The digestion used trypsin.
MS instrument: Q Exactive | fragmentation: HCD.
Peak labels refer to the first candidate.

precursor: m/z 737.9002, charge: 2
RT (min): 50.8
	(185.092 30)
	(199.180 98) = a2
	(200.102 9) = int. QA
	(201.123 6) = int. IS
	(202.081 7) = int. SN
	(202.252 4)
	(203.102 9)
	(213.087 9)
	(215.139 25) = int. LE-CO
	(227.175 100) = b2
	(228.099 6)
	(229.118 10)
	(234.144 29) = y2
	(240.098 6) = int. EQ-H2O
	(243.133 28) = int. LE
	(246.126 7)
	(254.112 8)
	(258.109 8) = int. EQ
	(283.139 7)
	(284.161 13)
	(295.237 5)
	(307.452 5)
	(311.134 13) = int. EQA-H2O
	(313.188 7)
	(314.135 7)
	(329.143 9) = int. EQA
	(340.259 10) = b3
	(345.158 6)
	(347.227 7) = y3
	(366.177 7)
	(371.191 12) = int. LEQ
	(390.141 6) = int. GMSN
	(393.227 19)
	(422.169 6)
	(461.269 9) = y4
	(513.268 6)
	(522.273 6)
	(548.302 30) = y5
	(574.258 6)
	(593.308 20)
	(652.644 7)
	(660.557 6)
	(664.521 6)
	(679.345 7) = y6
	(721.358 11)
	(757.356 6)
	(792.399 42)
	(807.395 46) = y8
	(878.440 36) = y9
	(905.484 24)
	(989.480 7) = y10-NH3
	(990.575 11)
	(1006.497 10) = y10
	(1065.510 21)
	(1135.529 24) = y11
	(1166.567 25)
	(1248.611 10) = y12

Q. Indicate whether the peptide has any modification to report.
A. No modifications to list.

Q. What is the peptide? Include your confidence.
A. LLLEQAAGMSNISK
Reliability: high
Probably mixed in: TTVEASSAQTATC[+57.0215]LAQAEAFR [z=3] - b2 203.102, y6 721.358, y7 792.399, y8 905.484, y9 1065.510, y10 1166.567